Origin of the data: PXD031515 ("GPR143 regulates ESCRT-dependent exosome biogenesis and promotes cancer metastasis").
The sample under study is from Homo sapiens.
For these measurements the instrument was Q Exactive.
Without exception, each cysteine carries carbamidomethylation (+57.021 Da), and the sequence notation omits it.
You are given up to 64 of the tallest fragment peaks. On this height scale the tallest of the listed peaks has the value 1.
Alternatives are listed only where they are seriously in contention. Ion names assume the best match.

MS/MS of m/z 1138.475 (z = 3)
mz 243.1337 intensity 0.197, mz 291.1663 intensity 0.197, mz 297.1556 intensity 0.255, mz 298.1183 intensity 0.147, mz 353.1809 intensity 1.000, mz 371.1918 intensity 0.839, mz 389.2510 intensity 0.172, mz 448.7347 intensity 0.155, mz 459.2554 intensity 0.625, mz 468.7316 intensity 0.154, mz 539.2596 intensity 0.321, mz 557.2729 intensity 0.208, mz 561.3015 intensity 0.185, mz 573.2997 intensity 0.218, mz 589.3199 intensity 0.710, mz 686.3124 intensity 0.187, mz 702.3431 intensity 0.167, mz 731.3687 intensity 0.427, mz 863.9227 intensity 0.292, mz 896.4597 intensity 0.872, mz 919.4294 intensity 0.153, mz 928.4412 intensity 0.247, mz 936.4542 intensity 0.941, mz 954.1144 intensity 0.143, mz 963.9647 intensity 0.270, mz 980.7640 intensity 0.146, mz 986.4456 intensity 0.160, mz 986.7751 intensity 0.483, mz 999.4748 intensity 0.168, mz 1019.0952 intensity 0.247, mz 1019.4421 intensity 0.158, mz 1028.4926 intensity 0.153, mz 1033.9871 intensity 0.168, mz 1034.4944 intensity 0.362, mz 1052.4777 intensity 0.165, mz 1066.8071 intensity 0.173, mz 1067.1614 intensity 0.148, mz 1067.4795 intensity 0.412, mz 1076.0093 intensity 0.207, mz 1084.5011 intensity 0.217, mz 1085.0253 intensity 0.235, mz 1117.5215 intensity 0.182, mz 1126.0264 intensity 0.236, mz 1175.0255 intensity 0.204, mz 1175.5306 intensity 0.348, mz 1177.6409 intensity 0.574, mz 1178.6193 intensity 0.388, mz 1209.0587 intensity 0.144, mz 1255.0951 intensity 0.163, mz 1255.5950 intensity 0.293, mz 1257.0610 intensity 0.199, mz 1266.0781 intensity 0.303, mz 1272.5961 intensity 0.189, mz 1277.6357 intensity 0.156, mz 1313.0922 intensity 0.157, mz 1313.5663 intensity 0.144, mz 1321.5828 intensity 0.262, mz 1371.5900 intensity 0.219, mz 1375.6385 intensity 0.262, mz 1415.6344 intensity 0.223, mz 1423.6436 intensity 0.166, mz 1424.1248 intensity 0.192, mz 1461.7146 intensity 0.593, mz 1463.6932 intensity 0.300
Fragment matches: none
Interpretation: unknown
Observed mass: 3412.403 Da